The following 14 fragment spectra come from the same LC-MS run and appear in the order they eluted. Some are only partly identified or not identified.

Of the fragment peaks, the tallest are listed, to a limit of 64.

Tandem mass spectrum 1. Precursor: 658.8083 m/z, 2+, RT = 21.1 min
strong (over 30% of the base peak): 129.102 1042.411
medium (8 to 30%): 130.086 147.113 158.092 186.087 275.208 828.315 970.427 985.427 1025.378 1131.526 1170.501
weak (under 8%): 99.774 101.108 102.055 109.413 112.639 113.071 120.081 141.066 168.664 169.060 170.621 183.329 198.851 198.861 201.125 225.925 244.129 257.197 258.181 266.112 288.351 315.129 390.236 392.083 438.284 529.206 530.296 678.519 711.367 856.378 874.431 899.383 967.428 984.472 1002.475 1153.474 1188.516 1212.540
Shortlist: {"NAEQYAEVDKK + a sodium ion in place of a proton (+21.982 Da) (site open)": "90%"}
Taxon: Schistosoma mansoni
Precursor neutral mass: 1315.602 Da
Peak identities: y1 (147.113) | y2 (275.208) | y3 (390.236) | y6 (711.367) | y7 (874.431) | y8 (1002.475) | y9 (1131.526) | b2 (186.087) | b3 (315.129) | b7 (828.315) | b9 (1042.411) | b10 (1170.501) | y1-H2O (129.102) | y1-NH3 (130.086) | y2-H2O (257.197) | y2-NH3 (258.181) | y8-H2O (984.472) | b2-NH3 (169.060) | b9-NH3 (1025.378) | b10-NH3 (1153.474) | a2 (158.092) | int(DK) (244.129) | immonium K (101.108) | immonium E (102.055)

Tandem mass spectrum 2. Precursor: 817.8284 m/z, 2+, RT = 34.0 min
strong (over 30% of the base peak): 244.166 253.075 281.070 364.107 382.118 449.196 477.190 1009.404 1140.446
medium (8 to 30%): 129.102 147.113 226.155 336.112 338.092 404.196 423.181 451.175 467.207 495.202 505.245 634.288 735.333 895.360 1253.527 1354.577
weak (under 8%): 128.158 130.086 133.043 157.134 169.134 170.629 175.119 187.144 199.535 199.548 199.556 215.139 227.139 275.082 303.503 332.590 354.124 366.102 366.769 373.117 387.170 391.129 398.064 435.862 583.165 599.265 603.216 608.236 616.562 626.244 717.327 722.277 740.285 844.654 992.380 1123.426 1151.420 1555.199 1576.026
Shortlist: {"C(+39.99)HTIMNC(+57.02)TETC(+57.02)PK": "75%"}
Precursor neutral mass: 1633.642 Da
Peak identities: y1 (147.113) | y2 (244.166) | y3 (404.196) | y4 (505.245) | y5 (634.288) | y6 (735.333) | y7 (895.360) | y8 (1009.404) | y9 (1140.446) | y10 (1253.527) | y11 (1354.577) | b2 (281.070) | b3 (382.118) | b4 (495.202) | b5 (626.244) | b6 (740.285) | y1-H2O (129.102) | y1-NH3 (130.086) | y2-H2O (226.155) | y2-NH3 (227.139) | y3-NH3 (387.170) | y6-H2O (717.327) | y8-NH3 (992.380) | y9-NH3 (1123.426) | b3-H2O (364.107) | b4-H2O (477.190) | b5-H2O (608.236) | b6-H2O (722.277) | a2 (253.075) | a3 (354.124) | a4 (467.207) | int(TI-CO) (187.144) | int(TI) (215.139) | int(NC(+57.02)) (275.082) | int(C(+57.02)TE-H2O) (373.117) | int(C(+57.02)TE) (391.129) | immonium C(cam) (133.043)

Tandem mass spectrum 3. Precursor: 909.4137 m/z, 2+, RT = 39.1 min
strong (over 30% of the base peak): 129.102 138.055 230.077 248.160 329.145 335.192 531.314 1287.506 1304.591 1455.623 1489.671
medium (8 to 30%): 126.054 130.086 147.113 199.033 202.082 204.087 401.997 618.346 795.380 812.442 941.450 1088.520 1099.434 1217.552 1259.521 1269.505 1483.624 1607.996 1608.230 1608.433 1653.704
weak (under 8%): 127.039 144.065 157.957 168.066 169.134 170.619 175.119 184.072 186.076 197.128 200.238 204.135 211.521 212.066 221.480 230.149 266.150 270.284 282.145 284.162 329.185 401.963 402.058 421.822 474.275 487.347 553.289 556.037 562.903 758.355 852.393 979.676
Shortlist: {"NDVGQSEFAETSPVSTK + a sodium ion in place of a proton (+21.982 Da) (site open)": "90%"}
Precursor neutral mass: 1816.813 Da
Peak identities: y1 (147.113) | y2 (248.160) | y3 (335.192) | y5 (531.314) | y6 (618.346) | y9 (941.450) | y10 (1088.520) | y11 (1217.552) | y12 (1304.591) | y14 (1489.671) | y16(2+) (852.393) | b2 (230.077) | b3 (329.145) | b10 (1099.434) | b12 (1287.506) | b14 (1483.624) | y1-H2O (129.102) | y1-NH3 (130.086) | y2-H2O (230.149) | b2-H2O (212.066) | b12-H2O (1269.505) | b16-H2O (1653.704) | a2 (202.082) | a12 (1259.521) | int(PV-CO) (169.134) | int(PV) (197.128) | int(SPV-H2O) (266.150) | int(SPV) (284.162)

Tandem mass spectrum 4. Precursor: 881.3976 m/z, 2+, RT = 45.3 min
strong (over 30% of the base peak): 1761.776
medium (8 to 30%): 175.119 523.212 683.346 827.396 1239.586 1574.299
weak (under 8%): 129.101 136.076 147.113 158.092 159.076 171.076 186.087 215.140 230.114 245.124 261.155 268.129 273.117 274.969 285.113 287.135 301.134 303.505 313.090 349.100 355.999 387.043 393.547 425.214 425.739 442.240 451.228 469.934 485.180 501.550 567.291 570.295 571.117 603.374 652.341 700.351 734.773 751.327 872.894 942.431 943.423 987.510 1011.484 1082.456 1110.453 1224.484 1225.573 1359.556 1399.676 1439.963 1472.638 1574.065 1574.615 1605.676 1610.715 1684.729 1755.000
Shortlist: {"SAAGVDVEETENLYSR plus a sodium ion in place of a proton (+21.982 Da), site not determined": "90%"}
Precursor neutral mass: 1760.781 Da
Peak identities: y1 (175.119) | y3 (425.214) | y5 (652.341) | y8 (1011.484) | y10 (1239.586) | b2 (159.076) | b3 (230.114) | b4 (287.135) | b6 (523.212) | b8 (751.327) | b11 (1110.453) | y1-NH3 (158.092) | y2-NH3 (245.124) | y11-NH3 (1359.556) | a11 (1082.456) | p-NH3(2+) (872.894) | immonium Y (136.076)

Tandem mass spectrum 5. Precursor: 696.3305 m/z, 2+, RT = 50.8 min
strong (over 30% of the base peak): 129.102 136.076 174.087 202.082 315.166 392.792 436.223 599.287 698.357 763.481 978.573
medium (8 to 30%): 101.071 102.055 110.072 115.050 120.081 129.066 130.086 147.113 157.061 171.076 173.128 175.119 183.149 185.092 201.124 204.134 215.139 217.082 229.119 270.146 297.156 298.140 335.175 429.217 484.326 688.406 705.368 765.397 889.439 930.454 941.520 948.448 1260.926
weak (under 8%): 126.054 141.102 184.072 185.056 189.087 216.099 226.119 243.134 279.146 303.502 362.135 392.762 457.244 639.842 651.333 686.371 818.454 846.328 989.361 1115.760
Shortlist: {"NSLESYVYTM(+57.02)K": "75%"}
Precursor neutral mass: 1390.646 Da
Peak identities: y1 (147.113) | y2 (335.175) | y3 (436.223) | y4 (599.287) | y5 (698.357) | y7 (948.448) | b2 (202.082) | b3 (315.166) | y1-H2O (129.102) | y1-NH3 (130.086) | b2-H2O (184.072) | b2-NH3 (185.056) | b3-H2O (297.156) | b3-NH3 (298.140) | a2 (174.087) | int(SL-CO) (173.128) | int(ES-CO) (189.087) | int(SL) (201.124) | int(LE-CO) (215.139) | int(ES) (217.082) | int(LE) (243.134) | immonium E (102.055) | immonium Y (136.076)

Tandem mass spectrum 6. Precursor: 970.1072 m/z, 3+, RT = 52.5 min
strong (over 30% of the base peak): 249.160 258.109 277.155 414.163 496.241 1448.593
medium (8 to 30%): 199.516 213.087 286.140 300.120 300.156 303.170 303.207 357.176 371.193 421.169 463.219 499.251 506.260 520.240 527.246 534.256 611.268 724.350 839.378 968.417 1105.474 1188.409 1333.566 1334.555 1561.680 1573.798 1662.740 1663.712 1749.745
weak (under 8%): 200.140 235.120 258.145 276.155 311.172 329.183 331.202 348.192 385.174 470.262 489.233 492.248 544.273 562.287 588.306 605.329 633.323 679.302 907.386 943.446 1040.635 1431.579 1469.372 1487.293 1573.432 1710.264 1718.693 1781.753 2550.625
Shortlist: {"YLADAVPDSNLSTINNN(+0.98)HEDIDGYEK": "35%", "YLADAVPDSNLSTINN(+0.98)NHEDIDGYEK": "35%", "YLADAVPDSNLSTIN(+0.98)NNHEDIDGYEK": "30%"}
Taxon: Schistosoma mansoni
Precursor neutral mass: 2907.300 Da
Peak identities for the leading candidate: y2 (276.155) | y4 (496.241) | y5 (611.268) | y6 (724.350) | y7 (839.378) | y8 (968.417) | y9 (1105.474) | y11 (1334.555) | y12 (1448.593) | y13 (1561.680) | y14 (1662.740) | y15 (1749.745) | b2 (277.155) | b3 (348.192) | b4 (463.219) | b5 (534.256) | b6 (633.323) | y2-H2O (258.145) | y12-NH3 (1431.579) | a2 (249.160) | a5 (506.260) | a6 (605.329) | int(PD) (213.087) | int(ADA) (258.109) | int(DAV) (286.140) | int(PDS) (300.120) | int(LAD) (300.156) | int(TIN-H2O) (311.172) | int(TIN) (329.183) | int(ADAV) (357.176) | int(LADA) (371.193) | int(PDSN) (414.163) | int(PDSNL) (527.246)

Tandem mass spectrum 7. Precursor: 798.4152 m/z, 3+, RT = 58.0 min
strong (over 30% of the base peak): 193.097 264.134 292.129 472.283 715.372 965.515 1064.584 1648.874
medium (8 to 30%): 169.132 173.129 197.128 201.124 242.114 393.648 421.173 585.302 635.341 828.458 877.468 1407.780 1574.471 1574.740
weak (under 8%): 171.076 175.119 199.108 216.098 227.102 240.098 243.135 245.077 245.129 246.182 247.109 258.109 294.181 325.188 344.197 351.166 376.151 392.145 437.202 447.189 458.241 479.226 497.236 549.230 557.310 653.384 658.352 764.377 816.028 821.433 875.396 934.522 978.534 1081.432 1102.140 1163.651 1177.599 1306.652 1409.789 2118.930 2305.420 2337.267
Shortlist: {"(+57.02)-YAEQPVPGSPFVVHIGGEPSLR": "70%"}
Precursor neutral mass: 2392.224 Da
Peak identities: y1 (175.119) | y4 (472.283) | y6 (658.352) | y7 (715.372) | y8 (828.458) | y9 (965.515) | y10 (1064.584) | y11 (1163.651) | y13 (1407.780) | y16 (1648.874) | b2 (292.129) | b3 (421.173) | b4 (549.230) | a1 (193.097) | a2 (264.134) | int(PV-CO) (169.132) | int(SL-CO) (173.129) | int(PV) (197.128) | int(EP-CO) (199.108) | int(SL) (201.124) | int(EP) (227.102) | int(EQ-H2O) (240.098) | int(PGS) (242.114) | int(PF) (245.129) | int(EQ) (258.109) | int(PVP) (294.181) | int(QPV) (325.188) | int(PFV) (344.197) | int(PGSPFV) (585.302)

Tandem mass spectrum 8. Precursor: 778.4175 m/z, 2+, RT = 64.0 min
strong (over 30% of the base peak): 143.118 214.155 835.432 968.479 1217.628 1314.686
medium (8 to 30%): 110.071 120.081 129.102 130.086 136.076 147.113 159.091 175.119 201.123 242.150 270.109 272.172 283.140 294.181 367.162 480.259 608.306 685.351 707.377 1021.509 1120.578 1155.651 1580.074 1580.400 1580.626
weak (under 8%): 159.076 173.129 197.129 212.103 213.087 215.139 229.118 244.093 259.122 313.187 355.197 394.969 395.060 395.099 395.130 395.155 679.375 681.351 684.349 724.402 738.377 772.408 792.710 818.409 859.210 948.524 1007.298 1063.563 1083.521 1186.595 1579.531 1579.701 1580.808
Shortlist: {"(+57.02)-IAPPGDLQVQWFK": "75%"}
Precursor neutral mass: 1554.820 Da
Peak identities: y1 (147.113) | y2 (294.181) | y3 (480.259) | y5 (707.377) | y6 (835.432) | y8 (1063.563) | y9 (1120.578) | y10 (1217.628) | y11 (1314.686) | b2 (242.150) | b6 (608.306) | b9 (948.524) | y1-H2O (129.102) | y1-NH3 (130.086) | y6-NH3 (818.409) | y12-H2O(2+) (684.349) | a1 (143.118) | a2 (214.155) | int(DL-CO) (201.123) | int(DL) (229.118) | int(PGD) (270.109) | int(PPGD) (367.162) | immonium F (120.081) | immonium W (159.091)

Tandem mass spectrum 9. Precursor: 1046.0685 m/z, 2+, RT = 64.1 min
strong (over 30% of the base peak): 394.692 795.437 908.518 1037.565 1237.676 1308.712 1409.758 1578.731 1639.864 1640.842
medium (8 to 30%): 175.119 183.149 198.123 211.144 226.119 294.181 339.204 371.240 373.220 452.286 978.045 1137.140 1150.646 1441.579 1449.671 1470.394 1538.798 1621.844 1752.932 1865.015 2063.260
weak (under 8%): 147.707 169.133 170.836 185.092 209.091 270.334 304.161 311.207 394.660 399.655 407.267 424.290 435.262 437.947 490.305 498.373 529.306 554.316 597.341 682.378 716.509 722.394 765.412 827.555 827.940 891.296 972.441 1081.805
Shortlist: {"(+57.02)-APLITETASLELPTPEPVR": "55%"}
Precursor neutral mass: 2090.122 Da
Peak identities: y1 (175.119) | y3 (371.240) | y5 (597.341) | y7 (795.437) | y8 (908.518) | y9 (1037.565) | y10 (1150.646) | y11 (1237.676) | y12 (1308.712) | y13 (1409.758) | y14 (1538.798) | y15 (1639.864) | y16 (1752.932) | b2 (226.119) | b3 (339.204) | b4 (452.286) | b6 (682.378) | y15-H2O (1621.844) | b7-H2O (765.412) | a2 (198.123) | a3 (311.207) | a4 (424.290) | int(PL-CO) (183.149) | int(PL) (211.144) | int(PLITE) (554.316)

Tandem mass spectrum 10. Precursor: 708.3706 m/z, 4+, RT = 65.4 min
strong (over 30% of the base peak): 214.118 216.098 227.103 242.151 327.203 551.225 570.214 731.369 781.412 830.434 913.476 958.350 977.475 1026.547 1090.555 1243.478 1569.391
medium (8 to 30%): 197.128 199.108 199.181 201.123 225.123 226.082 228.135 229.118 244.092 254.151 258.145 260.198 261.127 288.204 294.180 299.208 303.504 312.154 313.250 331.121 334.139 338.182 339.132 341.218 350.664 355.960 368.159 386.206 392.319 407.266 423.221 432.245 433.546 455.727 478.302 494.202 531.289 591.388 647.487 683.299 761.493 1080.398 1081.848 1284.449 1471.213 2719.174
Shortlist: {"IQPELTTNEVITSHDSSTN(+0.98)GLIAFIK picked at isotope +1": "70%", "IQPELTTN(+0.98)EVITSHDSSTNGLIAFIK picked at isotope +1": "10%"}
Taxon: Schistosoma mansoni
Precursor neutral mass: 2829.453 Da (M+1 peak)
Peak identities for the leading candidate: y2 (260.198) | y3 (407.266) | y4 (478.302) | y5 (591.388) | y7 (761.493) | b2 (242.151) | b18(2+) (977.475) | b2-NH3 (225.123)

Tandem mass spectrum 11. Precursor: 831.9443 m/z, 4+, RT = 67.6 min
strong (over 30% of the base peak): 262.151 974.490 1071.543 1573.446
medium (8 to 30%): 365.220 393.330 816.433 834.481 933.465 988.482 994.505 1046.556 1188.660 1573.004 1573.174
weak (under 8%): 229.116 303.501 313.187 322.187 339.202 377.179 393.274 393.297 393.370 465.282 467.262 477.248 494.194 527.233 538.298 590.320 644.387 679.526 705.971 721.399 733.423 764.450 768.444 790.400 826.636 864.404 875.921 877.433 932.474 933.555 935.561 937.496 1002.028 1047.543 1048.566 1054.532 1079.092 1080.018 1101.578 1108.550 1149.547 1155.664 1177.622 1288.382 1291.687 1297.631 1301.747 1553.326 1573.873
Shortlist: {"ALHVTQALVDQ(+0.98)NPLQQAIAQLPPSASSEAVAR": "65%", "ALHVTQALVDQN(+0.98)PLQQAIAQLPPSASSEAVAR": "10%"}
Precursor neutral mass: 3323.748 Da
Peak identities for the leading candidate: y8 (790.400) | y9 (877.433) | y10 (974.490) | y11 (1071.543) | y30(3+) (1047.543) | b3 (322.187) | b7 (721.399) | b8 (834.481) | b9 (933.555) | b10 (1048.566) | b11 (1177.622) | b12 (1291.687) | y11-NH3 (1054.532) | int(QAL) (313.187) | int(PLQ) (339.202) | int(PLQQ) (467.262) | int(PLQQA) (538.298)

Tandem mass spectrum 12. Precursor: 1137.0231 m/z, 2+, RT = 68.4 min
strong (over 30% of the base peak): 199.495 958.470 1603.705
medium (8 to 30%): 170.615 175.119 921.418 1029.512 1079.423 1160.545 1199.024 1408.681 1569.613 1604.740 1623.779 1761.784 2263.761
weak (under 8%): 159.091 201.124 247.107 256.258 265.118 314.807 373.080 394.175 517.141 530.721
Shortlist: {"YTFVGTPC(+57.02)WMAPEVMQQAR picked at isotope +1": "90%"}
Taxon: Schistosoma mansoni
Precursor neutral mass: 2272.032 Da (M+1 peak)
Peak identities: y1 (175.119) | y8 (958.470) | y9 (1029.512) | y10 (1160.545) | y13 (1603.705) | y15 (1761.784) | b2 (265.118) | b2-H2O (247.107) | b3-H2O (394.175) | immonium W (159.091)

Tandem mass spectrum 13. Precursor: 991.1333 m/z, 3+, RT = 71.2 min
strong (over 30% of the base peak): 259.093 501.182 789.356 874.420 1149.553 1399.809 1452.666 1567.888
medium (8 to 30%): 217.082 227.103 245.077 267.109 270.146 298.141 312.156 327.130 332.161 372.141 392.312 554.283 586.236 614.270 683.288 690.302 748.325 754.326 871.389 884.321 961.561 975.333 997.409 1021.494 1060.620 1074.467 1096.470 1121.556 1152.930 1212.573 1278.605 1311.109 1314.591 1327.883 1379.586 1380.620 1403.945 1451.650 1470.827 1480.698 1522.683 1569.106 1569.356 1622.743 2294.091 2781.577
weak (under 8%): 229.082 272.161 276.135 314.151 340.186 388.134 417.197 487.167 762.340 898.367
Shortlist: {"TVSEMPVDLEFTVAHLQSDEQYEFR picked at isotope +1": "60%"}
Precursor neutral mass: 2970.378 Da (M+1 peak)
Peak identities: y6 (871.389) | y10 (1314.591) | y11 (1451.650) | y12 (1522.683) | b4 (417.197) | b3-H2O (270.146)

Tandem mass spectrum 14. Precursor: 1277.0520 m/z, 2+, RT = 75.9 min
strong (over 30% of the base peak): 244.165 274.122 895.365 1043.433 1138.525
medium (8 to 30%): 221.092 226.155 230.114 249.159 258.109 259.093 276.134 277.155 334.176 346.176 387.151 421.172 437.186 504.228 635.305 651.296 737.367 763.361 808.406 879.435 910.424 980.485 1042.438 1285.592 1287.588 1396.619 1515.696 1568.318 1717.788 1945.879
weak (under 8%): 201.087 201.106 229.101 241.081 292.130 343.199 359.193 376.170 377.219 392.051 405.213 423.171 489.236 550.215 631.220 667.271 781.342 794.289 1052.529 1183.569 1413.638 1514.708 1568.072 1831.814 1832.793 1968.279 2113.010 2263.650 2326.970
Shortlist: {"IYGAEEEDMTQFPMFQFEDPK picked at isotope +1": "98%"}
Taxon: Schistosoma mansoni
Precursor neutral mass: 2552.089 Da (M+1 peak)
Peak identities: y2 (244.165) | y3 (359.193) | y5 (635.305) | y6 (763.361) | y7 (910.424) | y9 (1138.525) | y10 (1285.592) | y11 (1413.638) | y12 (1514.708) | b2 (277.155) | b3 (334.176) | b4 (405.213) | y2-H2O (226.155) | y11-NH3 (1396.619) | a2 (249.159) | a4 (377.219) | int(GAE) (258.109) | int(YGA) (292.130) | int(FPM) (376.170) | int(GAEE) (387.151) | int(YGAE) (421.172) | int(QFPM) (504.228) | int(PMFQF) (651.296)

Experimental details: The specimen is from Schistosoma mansoni. Conditions of this sample: material: esophageal fragment; time: adult, 45 days after mouse infection. The protein sample was treated with trypsin for digestion.